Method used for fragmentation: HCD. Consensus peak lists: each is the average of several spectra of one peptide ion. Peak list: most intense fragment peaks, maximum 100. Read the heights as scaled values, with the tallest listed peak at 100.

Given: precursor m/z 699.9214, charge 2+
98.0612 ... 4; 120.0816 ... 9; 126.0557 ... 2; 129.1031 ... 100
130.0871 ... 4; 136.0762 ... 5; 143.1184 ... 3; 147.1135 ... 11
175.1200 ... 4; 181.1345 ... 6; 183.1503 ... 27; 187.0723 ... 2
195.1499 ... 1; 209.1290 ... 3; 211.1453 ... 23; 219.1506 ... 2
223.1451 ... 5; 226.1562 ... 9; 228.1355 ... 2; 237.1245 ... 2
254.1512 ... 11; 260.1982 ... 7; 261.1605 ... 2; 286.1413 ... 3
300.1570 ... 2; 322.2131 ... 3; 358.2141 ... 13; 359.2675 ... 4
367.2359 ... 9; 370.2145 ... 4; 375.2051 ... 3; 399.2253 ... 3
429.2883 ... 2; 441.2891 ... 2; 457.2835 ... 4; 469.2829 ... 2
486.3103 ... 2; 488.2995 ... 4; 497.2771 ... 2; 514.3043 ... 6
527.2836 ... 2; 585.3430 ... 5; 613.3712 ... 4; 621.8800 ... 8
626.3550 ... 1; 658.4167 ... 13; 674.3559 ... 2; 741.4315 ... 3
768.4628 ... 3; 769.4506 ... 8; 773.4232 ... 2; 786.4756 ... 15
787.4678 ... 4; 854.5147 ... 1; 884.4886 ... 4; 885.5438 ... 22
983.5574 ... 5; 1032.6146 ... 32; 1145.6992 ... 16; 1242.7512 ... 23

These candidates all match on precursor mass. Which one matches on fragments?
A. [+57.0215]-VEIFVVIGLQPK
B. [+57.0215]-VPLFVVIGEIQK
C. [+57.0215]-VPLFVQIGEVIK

Answer: C
Matched ions (b and y): 5 for A, 11 for B and 16 for C.

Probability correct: 0.99
Interpreted peaks: 120.0816 imm. F, 129.1031 a1, 130.0871 y1-17, 147.1135 y1, 183.1503 internal PL-28, 187.0723 internal GE, 211.1453 internal PL, 226.1562 a2, 228.1355 internal VQ, 254.1512 b2, 260.1982 y2, 261.1605 internal LF, 286.1413 internal GEV, 300.1570 internal IGE, 358.2141 internal PLF, 359.2675 y3, 367.2359 b3, 375.2051 internal FVQ, 399.2253 internal IGEV, 457.2835 internal PLFV, 486.3103 a4, 514.3043 b4, 585.3430 internal PLFVQ, 613.3712 b5, 621.8800 y11(2+), 658.4167 y6, 741.4315 b6, 768.4628 y7-18, 769.4506 y7-17, 786.4756 y7, 787.4678 y7 isotope, 854.5147 b7, 885.5438 y8, 1032.6146 y9, 1145.6992 y10, 1242.7512 y11